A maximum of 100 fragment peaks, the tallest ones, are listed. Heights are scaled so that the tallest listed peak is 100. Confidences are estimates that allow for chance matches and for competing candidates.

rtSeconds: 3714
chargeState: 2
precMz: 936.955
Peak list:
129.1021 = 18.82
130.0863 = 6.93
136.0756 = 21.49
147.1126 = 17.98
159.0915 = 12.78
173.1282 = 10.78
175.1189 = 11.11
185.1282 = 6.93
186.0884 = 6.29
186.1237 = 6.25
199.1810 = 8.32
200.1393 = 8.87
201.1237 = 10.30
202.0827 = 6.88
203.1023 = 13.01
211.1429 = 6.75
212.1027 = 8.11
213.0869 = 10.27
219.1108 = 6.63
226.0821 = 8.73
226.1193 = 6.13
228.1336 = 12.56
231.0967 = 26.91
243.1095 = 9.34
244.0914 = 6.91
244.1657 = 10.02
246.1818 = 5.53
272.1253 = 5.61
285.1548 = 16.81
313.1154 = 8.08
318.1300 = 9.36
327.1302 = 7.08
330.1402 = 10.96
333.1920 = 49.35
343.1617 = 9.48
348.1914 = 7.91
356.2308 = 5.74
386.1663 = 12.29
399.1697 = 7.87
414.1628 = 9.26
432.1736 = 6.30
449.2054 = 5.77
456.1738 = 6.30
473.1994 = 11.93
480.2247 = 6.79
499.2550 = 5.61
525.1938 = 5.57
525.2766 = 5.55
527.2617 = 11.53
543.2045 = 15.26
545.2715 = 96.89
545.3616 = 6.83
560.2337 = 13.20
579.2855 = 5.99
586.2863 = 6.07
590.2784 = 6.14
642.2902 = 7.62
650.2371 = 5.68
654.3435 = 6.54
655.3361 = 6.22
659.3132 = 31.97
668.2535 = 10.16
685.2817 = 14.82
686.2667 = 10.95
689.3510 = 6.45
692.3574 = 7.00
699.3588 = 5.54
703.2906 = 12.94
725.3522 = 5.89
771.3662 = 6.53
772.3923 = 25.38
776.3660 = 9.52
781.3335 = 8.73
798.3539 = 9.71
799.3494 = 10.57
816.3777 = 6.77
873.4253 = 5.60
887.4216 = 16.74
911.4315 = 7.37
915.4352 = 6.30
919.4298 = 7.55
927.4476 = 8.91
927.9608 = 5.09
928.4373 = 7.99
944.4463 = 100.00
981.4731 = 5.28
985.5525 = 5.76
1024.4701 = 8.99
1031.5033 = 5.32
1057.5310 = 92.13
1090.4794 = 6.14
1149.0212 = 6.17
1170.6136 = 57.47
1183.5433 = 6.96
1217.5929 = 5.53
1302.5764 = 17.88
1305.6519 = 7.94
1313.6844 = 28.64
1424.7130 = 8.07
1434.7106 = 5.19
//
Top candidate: TESNQE(me)ILGDINPDWK (90%)
Elemental formula: C81H125N21O30; Calculated monoisotopic mass: 1871.8901 Da; Share of listed intensity explained: 66%; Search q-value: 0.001; Observed mass: 1871.895 Da
Peak assignments: 147.11 (y(1)) | 333.19 (y(2)) | 545.27 (y(4)) | 659.31 (y(5)) | 772.39 (y(6)) | 887.42 (y(7)) | 944.45 (y(8)) | 1057.53 (y(9)) | 1170.61 (y(10)) | 1313.68 (y(11)) | 231.10 (b(2)) | 318.13 (b(3)) | 432.17 (b(4)) | 560.23 (b(5)) | 703.29 (b(6)) | 816.38 (b(7)) | 129.10 (y(1)-H2O) | 130.09 (y(1)-NH3) | 527.26 (y(4)-H2O) | 642.29 (y(5)-NH3) | 1424.71 (y(12)-NH3) | 213.09 (b(2)-H2O) | 414.16 (b(4)-H2O) | 543.20 (b(5)-NH3) | 685.28 (b(6)-H2O) | 686.27 (b(6)-NH3) | 798.35 (b(7)-H2O) | 799.35 (b(7)-NH3) | 203.10 (a(2)) | 928.44 (prec-NH3++) | 200.14 (internal IN-CO) | 202.08 (internal SN) | 212.10 (internal NP) | 228.13 (internal IN) | 243.11 (internal NQ) | 272.13 (internal QE(me)) | 327.13 (internal NPD) | 330.14 (internal SNQ) | 343.16 (internal DIN) | 386.17 (internal NQE(me)) | 473.20 (internal SNQE(me)) | 159.09 (immonium W)

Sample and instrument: Organism: Maribacter sp. MAR_2009_72. Recorded for this sample: strain: MAR_2009_72 (DSM 29384); material: cells; medium: HaHa_100V with 0.3 g/L casamino acids; treatment: galactose; dose: 2 g/L; time: harvest at OD600 0.25. Digestion enzyme: trypsin. Acquisition details: instrument Q Exactive HF, fragmentation HCD.